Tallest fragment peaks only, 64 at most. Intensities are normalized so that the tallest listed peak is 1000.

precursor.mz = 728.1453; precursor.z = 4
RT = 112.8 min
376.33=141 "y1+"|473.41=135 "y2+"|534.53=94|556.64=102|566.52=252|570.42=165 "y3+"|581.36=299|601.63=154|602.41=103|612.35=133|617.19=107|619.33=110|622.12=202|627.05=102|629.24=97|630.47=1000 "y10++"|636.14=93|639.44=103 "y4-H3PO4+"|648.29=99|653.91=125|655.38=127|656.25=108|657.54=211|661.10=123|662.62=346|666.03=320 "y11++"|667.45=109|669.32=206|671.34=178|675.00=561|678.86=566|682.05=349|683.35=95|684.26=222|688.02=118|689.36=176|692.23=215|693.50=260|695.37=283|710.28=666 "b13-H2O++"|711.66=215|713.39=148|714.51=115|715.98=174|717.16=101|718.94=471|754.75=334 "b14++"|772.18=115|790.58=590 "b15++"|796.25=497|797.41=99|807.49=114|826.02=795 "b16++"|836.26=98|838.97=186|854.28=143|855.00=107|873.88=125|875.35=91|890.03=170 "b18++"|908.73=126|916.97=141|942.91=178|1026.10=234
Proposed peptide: [+229.1629]-SLFGYSPAAATAAAAAGAPALLS[+79.9663]PPK[+229.1629]
Probability correct: 0.90
Also possible: none
PTMs: a TMT 6/10/11-plex tag on the N-terminus, phosphorylation on S23 and a TMT 6/10/11-plex tag on K26
Molecular formula: C125[13C]8H212N29[15N]2O39P
Mass error: +0.5 ppm
Intensity explained: 31%
Bond coverage: 7 of 25
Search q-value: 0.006
Protein match: AT-rich interactive domain-containing protein 3B (ARID3B, Q8IVW6)
Species: Homo sapiens
Observed mass: 2908.552 Da

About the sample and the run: In terms of species, the sample is from Homo sapiens. Sample details: strain: HEK293T; material: cells; extract: phosphopeptide enrichment (Fe-NTA); fraction: 1. Digested with trypsin. The mass spectrometer used was Orbitrap Fusion Lumos, with CID as the fragmentation method. Fragment masses are of low resolution, good to about 0.5 m/z.